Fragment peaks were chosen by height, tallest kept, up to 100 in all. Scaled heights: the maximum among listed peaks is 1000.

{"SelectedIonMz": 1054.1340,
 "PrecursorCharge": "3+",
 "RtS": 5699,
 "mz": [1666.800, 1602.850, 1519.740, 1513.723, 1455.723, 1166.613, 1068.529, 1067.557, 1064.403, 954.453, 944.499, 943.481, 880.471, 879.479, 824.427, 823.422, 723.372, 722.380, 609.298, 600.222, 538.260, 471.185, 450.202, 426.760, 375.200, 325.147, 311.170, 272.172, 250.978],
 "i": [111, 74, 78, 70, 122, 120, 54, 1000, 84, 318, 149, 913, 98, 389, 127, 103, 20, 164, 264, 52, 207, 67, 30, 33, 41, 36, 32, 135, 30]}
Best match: GYPSGNDEPM(ox)PLEEC(cam)GNMVIMTLAYAER - 0.80; or GYPSGNDEPMPLEEC(cam)GNM(ox)VIMTLAYAER - 0.10
Protein: Glutaminase GtaA (SMACR_06286, A0A8S8ZZ04)
Location: 435-462
Taxon: Sordaria macrospora
Fragment annotation (best match): 375.200 is y3 | 471.185 is int(PSGND) | 538.260 is y4 | 600.222 is int(PSGNDE) | 609.298 is y5 | 722.380 is y6 | 823.422 is y7 | 954.453 is y8 | 1064.403 is b10 | 1067.557 is y9 | 1166.613 is y10

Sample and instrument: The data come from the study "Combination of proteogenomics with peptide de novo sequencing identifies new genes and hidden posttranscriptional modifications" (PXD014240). The sample was obtained from Sordaria macrospora. Sample conditions: strain: R19027 (wild type); genotype: wild type; genome: PRJNA391581; material: mycelium; time: 7 days; medium: BMM liquid medium; method: trypsin digestion, pH 8. The proteins had been digested by trypsin.